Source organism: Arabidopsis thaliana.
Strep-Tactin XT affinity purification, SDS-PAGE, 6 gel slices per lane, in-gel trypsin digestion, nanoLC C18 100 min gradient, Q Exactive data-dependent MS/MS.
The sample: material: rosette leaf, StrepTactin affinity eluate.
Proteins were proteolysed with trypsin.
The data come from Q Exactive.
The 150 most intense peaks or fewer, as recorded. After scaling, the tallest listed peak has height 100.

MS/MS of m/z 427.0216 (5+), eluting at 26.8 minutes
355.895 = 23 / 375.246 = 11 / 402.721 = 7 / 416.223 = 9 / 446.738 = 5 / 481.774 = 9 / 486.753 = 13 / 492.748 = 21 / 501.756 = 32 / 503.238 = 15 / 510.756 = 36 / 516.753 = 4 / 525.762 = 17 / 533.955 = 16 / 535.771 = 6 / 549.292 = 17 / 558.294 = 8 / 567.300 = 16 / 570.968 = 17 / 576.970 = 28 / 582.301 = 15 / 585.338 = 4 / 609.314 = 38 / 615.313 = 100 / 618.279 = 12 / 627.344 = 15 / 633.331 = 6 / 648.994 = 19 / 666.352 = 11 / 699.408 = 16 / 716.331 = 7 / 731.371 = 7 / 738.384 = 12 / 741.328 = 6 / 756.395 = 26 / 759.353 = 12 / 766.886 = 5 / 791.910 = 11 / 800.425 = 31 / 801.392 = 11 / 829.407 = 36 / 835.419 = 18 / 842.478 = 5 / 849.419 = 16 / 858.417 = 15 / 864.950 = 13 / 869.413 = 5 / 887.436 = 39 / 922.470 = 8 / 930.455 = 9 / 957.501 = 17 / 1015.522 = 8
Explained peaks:
y5 627.344
y6 756.395
y7 887.436
y8 1015.522
y11 2+ 699.408
y13 2+ 800.425
y13 3+ 533.955
y14 2+ 864.950
y14 3+ 576.970
y15 2+ 922.470
y15 3+ 615.313
y16 3+ 648.994
y6-H2O 738.384
y7-H2O 869.413
y13-NH3 2+ 791.910
Candidate: VSTDESDRLLKMEETLHK (secure)
Modifications: none
Formula: C89H151N25O33S
Calculated monoisotopic mass: 2130.0627 Da
Error: +4.2 ppm
Share of listed intensity explained: 40%
Backbone bonds with an ion: 9 of 17
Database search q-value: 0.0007
Protein: Chaperone protein ClpC1, chloroplastic (CLPC1, Q9FI56)
Position in protein: 591-608
Species: Arabidopsis thaliana
Measured neutral mass: 2130.072 Da
Order not shown by the fragments: V1-S2, S6-D7, R8-L10, E14-K18